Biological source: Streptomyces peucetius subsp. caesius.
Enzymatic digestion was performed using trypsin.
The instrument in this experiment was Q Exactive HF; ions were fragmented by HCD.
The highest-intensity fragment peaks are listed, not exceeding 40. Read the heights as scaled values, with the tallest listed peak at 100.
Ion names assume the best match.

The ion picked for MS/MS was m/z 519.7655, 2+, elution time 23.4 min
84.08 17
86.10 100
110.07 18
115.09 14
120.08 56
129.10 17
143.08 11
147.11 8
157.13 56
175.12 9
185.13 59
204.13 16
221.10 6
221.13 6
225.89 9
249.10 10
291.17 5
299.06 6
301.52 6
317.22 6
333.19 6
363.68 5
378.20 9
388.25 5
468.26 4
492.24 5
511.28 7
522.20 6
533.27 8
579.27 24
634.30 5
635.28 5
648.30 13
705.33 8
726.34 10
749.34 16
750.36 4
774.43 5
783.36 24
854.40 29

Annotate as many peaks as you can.
147.11 is y1+ | 291.17 is y3+ | 378.20 is y4+ | 492.24 is y5+ | 579.27 is y6+ | 726.34 is y7+ | 363.68 is y7++ | 783.36 is y8+ | 854.40 is y9+ | 185.13 is b2+ | 129.10 is y1-H2O+ | 157.13 is a2+ | 115.09 is int. AA-CO | 143.08 is int. AA | 84.08 is Imm-K-NH3 | 86.10 is Imm-L/I | 120.08 is Imm-F

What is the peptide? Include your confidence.
LAAGFSNSGSK (confidence 0.99)

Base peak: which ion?
The signal at m/z 86.10 corresponds to Imm-L/I, namely the immonium ion of leucine or isoleucine.

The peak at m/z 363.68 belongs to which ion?
m/z 363.68: y7++, the last 7 residues (FSNSGSK), charge 2+.

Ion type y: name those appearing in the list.
y1, y3, y4, y5, y6, y7, y8 and y9.